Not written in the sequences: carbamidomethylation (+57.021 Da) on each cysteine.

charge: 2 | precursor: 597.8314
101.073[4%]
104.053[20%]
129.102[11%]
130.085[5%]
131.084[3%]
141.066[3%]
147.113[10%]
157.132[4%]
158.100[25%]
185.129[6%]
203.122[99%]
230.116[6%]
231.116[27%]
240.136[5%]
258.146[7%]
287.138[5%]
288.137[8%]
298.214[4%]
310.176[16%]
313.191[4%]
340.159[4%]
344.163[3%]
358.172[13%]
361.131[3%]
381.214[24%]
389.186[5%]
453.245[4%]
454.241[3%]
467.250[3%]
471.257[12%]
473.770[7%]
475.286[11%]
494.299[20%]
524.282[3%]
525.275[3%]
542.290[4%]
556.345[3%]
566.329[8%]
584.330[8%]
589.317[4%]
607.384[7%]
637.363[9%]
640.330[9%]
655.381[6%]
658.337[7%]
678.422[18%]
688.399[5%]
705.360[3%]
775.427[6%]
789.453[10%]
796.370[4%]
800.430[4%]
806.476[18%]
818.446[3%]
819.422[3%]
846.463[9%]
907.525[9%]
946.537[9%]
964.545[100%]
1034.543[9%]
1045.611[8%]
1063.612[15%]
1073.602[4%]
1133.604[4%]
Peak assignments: y9 = 964.545, a2 = 203.122, b2 = 231.116, y3 = 381.214, y4 = 494.299, immonium M = 104.053, y7 = 806.476, y6 = 678.422, y2 = 310.176, y10 = 1063.612, GTQA internal = 358.172, y1-H2O = 129.102, y1 = 147.113, y7-NH3 = 789.453, y9-H2O = 946.537, y8 = 907.525, b3 = 288.137, y10-H2O = 1045.611, y9-H2O²⁺ = 473.770, y5 = 607.384, VGT internal = 258.146, AL internal = 185.129, TQ internal = 230.116, y1-NH3 = 130.085, VGT-H2O internal = 240.136, b4 = 389.186, AL-CO internal = 157.132, ALI internal = 298.214, parent-NH3²⁺ = 589.317
What it could be:
1. MVGTQALIAYK: 99%
Molecular formula: C54H91N13O15S | Error: +0.3 ppm | Bond coverage: 10 of 10 | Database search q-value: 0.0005 | Source protein: Auxin-induced in root cultures protein 12 (LOC101509464, A0A1S2YUQ6) | Residues: 90-100 | Taxon: Cicer arietinum | Neutral mass: 1193.648 Da | Order taken from the database: none

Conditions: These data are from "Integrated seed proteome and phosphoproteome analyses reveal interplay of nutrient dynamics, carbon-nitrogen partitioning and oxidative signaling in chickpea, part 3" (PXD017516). Source organism: Cicer arietinum. Enzyme used for proteolysis: trypsin. MS used: TripleTOF 6600.